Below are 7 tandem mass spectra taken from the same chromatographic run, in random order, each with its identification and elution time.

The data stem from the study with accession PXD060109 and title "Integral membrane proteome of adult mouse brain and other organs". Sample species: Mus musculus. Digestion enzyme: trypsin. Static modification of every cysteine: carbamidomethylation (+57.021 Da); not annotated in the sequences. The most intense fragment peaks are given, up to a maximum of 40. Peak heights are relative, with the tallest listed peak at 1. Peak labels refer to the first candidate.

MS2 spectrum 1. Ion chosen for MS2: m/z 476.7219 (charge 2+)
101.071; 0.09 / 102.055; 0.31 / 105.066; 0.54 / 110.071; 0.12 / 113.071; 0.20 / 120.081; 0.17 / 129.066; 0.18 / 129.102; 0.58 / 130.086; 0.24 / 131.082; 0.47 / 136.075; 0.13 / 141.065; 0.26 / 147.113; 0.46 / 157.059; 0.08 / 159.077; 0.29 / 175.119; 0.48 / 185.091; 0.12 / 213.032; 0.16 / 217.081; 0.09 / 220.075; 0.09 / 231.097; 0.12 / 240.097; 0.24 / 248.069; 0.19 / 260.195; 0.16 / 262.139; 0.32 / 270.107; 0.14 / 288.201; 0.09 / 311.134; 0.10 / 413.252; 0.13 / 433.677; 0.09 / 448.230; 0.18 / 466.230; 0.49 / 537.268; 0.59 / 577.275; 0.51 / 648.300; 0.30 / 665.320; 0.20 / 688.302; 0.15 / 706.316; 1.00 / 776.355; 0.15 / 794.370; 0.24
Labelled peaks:
y1 +K 147.113
y2 +D 262.139
y4 +GF 466.230
y5 +A 537.268
y6 +Q 665.320
y7 +E 794.370
b2 +GT 159.077
y1-H2O 129.102
y1-NH3 130.086
y6-NH3 648.300
y7-H2O 776.355
b2-H2O 141.065
b3-H2O 270.107
a2 131.082
AG internal 129.066
TE internal 231.097
Imm-Q 101.071
Imm-E 102.055
Imm-F 120.081
Peptide call: GTEQAGFDK
P(correct): 99%
Close rivals: none found
Retention time: 28.5 min

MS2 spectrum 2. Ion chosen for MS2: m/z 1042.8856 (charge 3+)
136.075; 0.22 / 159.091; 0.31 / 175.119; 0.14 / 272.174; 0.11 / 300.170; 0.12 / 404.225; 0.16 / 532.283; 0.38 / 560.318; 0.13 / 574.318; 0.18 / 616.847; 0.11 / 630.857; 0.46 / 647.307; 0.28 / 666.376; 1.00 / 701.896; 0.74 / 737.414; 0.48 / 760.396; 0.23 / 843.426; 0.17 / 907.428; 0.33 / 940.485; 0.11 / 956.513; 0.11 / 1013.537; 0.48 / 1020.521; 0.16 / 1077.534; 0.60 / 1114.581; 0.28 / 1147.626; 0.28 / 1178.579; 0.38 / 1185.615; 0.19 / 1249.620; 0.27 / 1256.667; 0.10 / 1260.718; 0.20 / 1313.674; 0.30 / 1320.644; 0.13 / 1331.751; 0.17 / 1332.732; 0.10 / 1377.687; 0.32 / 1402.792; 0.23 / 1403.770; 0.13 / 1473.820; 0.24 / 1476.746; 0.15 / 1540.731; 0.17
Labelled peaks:
y1 +R 175.119
y3 +TQ 404.225
y4 +Q 532.283
y5 +D 647.307
y6 +I 760.396
y7 +M(ox) 907.428
y8 +I 1020.521
y9 +G 1077.534
y10 +T 1178.579
y11 +A 1249.620
y12 +A 1320.644
y13 +G 1377.687
y14 +Y 1540.731
b2 +WL 300.170
b10 1147.626
b10++ 574.318
b11 +L 1260.718
b11++ 630.857
b12 +A 1331.751
b12++ 666.376
b13 +A 1402.792
b13++ 701.896
b14 +A 1473.820
b14++ 737.414
y7-CH4SO 843.426
y8-CH4SO 956.513
y9-CH4SO 1013.537
y10-CH4SO 1114.581
y11-CH4SO 1185.615
y12-CH4SO 1256.667
y13-CH4SO 1313.674
y14-CH4SO 1476.746
a2 272.174
Imm-Y 136.075
Imm-W 159.091
Peptide call: WLVVNVAHDLLAAALYGAATGIM(ox)IDQTQR
P(correct): 99%
Close rivals: none found
Retention time: 149.4 min

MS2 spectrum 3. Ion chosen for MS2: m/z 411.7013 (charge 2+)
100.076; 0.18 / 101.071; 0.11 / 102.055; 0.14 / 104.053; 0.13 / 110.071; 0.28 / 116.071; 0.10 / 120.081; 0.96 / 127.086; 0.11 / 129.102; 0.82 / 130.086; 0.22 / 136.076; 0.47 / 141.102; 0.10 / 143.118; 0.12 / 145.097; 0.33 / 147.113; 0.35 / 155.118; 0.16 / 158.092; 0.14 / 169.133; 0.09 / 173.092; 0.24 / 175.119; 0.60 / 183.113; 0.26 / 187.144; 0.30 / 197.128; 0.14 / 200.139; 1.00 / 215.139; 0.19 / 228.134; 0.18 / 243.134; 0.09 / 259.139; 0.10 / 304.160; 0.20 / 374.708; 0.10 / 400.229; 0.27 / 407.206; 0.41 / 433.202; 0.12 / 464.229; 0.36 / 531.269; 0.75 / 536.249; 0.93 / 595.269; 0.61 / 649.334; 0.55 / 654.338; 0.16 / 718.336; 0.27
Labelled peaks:
y1 +R 175.119
y4 +AM(ox)A 464.229
y5 +M 595.269
b2 +NL 228.134
y1-NH3 158.092
y4-CH4SO 400.229
y5-CH4SO 531.269
a2 200.139
Imm-M 104.053
Peptide call: NLMAM(ox)AR
P(correct): 98%
Close rivals: none found
Retention time: 40.1 min

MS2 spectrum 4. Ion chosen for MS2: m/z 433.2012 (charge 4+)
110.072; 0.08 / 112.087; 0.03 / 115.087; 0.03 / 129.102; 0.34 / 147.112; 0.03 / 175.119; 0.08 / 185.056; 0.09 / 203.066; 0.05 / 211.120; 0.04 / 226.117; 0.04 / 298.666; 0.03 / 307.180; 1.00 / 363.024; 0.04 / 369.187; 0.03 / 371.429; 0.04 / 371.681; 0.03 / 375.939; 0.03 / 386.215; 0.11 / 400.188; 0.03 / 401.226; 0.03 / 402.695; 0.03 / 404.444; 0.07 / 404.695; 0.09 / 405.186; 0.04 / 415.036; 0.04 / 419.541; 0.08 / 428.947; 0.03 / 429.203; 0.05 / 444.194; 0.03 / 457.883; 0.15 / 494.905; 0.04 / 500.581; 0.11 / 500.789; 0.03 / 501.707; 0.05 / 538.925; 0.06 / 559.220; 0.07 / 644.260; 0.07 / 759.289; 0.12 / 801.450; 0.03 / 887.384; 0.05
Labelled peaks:
y1 +R 175.119
y3 +PN 386.215
y5++ +AR 307.180
y10+++ 419.541
y11+++ +D 457.883
y12+++ +K 500.581
y13+++ +D 538.925
y13++++ 404.444
b8++ 501.707
b9++ +D 559.220
y3-NH3 369.187
y5-NH3++ 298.666
a2 203.066
precursor-NH3++++ 428.947
Imm-R-NH3 112.087
y13++++ M+1 404.695
Peptide call: DDKDQDREDARPNR
P(correct): 99%
Close rivals: none found
Retention time: 16.8 min

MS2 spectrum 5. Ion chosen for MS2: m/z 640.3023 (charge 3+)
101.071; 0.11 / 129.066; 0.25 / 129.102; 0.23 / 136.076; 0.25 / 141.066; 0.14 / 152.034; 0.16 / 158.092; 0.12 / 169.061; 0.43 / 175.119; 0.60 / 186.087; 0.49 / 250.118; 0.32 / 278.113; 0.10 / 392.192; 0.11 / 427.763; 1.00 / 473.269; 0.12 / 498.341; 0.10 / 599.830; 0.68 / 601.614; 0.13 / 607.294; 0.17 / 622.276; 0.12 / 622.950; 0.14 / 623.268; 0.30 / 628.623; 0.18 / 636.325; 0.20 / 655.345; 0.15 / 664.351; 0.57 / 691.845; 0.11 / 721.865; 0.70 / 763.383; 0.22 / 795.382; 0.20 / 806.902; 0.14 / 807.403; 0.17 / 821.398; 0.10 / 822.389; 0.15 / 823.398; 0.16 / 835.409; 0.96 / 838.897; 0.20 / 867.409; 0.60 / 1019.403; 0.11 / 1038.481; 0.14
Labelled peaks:
y1 +R 175.119
y4 +PLI 498.341
y7++ +ERA 427.763
y11++ 599.830
y12++ +E 664.351
y13++ +D 721.865
y14++ +M(ox) 795.382
y15++ +S 838.897
y16++ +G 867.409
b2 +GQ 186.087
y12-H2O++ 655.345
y14-CH4SO++ 763.383
y15-CH4SO++ 806.902
y16-CH4SO++ 835.409
b2-NH3 169.061
a2 158.092
Imm-Q 101.071
y15-CH4SO++ M+1 807.403
Peptide call: GQGSM(ox)DEGTADERAPLIR
P(correct): 99%
Close rivals: none found
Retention time: 54.6 min

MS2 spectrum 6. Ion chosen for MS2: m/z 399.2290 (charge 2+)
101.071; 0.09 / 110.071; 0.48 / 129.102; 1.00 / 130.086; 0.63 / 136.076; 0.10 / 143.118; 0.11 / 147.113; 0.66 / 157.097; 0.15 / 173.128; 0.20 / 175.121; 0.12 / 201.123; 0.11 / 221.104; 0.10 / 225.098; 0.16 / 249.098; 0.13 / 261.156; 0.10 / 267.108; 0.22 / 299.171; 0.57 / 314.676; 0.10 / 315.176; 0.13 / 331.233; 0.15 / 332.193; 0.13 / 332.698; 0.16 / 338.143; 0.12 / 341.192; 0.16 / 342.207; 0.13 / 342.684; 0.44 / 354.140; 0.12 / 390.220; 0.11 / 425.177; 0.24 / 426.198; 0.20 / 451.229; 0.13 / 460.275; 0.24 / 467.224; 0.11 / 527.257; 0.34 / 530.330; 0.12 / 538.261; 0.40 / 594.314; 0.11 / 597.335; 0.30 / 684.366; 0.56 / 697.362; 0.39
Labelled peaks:
y1 +K 147.113
y3 +AL 331.233
y4 +E 460.275
y5 +H 597.335
y5++ 299.171
y6 +S 684.366
y6++ 342.684
b2 +LS 201.123
b4 +HE 467.224
b5 +A 538.261
y1-H2O 129.102
y1-NH3 130.086
a2 173.128
precursor-H2O++ 390.220
SH internal 225.098
HE-H2O internal 249.098
HE internal 267.108
HEA internal 338.143
SHE internal 354.140
SHEA internal 425.177
HEAL internal 451.229
Imm-H 110.071
Peptide call: LSHEALK
P(correct): 99%
Close rivals: none found
Retention time: 21.7 min

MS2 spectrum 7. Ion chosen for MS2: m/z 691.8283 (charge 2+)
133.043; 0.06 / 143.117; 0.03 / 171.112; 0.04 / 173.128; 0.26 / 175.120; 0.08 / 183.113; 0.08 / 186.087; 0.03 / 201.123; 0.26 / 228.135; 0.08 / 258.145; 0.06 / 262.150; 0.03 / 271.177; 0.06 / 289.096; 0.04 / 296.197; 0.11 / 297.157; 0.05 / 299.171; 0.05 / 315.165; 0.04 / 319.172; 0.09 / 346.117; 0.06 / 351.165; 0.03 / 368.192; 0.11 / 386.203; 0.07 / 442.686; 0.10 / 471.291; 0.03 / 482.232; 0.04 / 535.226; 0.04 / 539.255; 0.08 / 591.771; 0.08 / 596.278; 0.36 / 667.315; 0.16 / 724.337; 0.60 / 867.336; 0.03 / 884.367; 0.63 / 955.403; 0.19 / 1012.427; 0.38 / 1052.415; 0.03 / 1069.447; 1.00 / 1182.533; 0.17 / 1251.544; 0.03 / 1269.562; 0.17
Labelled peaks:
y1 +R 175.120
y2 +S 262.150
y3 +G 319.172
y4 +Y 482.232
y5 +G 539.255
y6 +G 596.278
y7 +A 667.315
y8 +G 724.337
y9 +C 884.367
y9++ 442.686
y10 +A 955.403
y11 +G 1012.427
y12 +G 1069.447
y12++ 535.226
y13 +L 1182.533
y13++ 591.771
y14 +S 1269.562
b2 +IS 201.123
y9-NH3 867.336
y12-NH3 1052.415
y14-H2O 1251.544
b2-H2O 183.113
b3-H2O 296.197
a2 173.128
LG-CO internal 143.117
LG internal 171.112
GGA internal 186.087
LGG internal 228.135
SLG internal 258.145
GAC internal 289.096
LGGA internal 299.171
SLGG internal 315.165
GGAC internal 346.117
Imm-C(cam) 133.043
Peptide call: ISLGGACGAGGYGSR
P(correct): 99%
Close rivals: none found
Retention time: 63.6 min